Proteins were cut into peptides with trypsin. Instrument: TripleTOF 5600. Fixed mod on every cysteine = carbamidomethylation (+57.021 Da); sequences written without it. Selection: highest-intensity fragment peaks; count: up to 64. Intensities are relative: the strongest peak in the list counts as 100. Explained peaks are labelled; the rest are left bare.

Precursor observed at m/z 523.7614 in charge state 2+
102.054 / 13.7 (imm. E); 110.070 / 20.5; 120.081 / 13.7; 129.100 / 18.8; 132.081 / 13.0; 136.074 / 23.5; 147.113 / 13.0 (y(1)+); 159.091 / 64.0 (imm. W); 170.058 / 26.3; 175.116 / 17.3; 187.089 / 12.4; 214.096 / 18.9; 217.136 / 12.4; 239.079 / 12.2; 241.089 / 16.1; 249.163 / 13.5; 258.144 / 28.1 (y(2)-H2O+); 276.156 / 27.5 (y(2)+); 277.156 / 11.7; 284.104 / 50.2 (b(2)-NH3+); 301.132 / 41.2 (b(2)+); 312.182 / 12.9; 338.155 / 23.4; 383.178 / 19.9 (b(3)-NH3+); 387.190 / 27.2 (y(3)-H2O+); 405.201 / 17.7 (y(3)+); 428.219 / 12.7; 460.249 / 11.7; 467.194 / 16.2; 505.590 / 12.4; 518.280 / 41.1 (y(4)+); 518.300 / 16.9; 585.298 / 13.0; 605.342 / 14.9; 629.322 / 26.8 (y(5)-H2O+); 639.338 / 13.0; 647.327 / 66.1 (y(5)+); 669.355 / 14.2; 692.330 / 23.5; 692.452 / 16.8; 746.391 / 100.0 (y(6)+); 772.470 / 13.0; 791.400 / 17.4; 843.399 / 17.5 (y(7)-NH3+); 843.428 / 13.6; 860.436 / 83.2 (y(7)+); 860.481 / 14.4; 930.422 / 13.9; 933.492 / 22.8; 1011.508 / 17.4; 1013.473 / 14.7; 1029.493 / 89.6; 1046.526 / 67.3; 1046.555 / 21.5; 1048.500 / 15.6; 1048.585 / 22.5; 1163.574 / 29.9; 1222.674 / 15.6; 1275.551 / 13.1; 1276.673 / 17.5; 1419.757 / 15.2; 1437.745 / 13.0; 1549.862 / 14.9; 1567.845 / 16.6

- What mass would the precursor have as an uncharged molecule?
  Take the m/z, subtract 1.00728, multiply what remains by 2, and you get 1045.508 Da.

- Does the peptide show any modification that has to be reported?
  The answer is no.

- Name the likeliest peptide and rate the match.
  WNVELEEK (0.99)

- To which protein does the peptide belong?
  GLIPR1-like protein 1 (MS3_05552, A0A094ZSQ1), residues 85 to 92; the same sequence is also encoded elsewhere (other genes: 1).